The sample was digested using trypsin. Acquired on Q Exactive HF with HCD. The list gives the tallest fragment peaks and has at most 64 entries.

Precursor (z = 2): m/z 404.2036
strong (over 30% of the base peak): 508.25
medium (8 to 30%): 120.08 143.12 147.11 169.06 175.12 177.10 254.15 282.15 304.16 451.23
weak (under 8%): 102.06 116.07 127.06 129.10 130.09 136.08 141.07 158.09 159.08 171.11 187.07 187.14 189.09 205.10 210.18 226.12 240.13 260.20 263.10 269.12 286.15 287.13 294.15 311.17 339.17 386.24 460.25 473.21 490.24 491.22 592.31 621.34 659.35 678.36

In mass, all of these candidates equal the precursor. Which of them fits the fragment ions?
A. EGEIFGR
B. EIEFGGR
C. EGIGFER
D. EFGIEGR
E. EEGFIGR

Candidate C.

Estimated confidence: very high, 99%
Peak assignments: y1 = 175.12 | y2 = 304.16 | y3 = 451.23 | y4 = 508.25 | y5 = 621.34 | y5^2+ = 311.17 | y6 = 678.36 | b2 = 187.07 | y1-NH3 = 158.09 | y2-H2O = 286.15 | y2-NH3 = 287.13 | y4-H2O = 490.24 | y4-NH3 = 491.22 | b2-H2O = 169.06 | b3-H2O = 282.15 | b4-H2O = 339.17 | a1 = 102.06 | a2 = 159.08 | int GI-CO = 143.12 | int GI = 171.11 | int GF-CO = 177.10 | int GF = 205.10 | immonium F = 120.08